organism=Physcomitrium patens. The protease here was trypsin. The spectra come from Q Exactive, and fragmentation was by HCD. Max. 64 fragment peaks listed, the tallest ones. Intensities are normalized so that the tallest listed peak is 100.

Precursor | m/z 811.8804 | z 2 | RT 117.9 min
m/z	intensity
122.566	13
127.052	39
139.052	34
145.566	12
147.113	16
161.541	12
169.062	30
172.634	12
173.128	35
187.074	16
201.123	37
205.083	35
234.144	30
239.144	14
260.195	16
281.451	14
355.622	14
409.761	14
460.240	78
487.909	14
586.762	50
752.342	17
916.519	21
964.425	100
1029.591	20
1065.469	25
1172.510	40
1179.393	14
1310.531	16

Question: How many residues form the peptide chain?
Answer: A total of 14 residues.

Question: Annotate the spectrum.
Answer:
964.425: y8
460.240: y4
201.123: b2
173.128: a2
234.144: y2
1065.469: y9
752.342: y6
147.113: y1

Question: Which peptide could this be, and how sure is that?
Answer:
* LSLDETPDYEPESK: near certain, 99%

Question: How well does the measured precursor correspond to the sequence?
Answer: The calculated m/z is 811.8752, so the error is +6.4 ppm.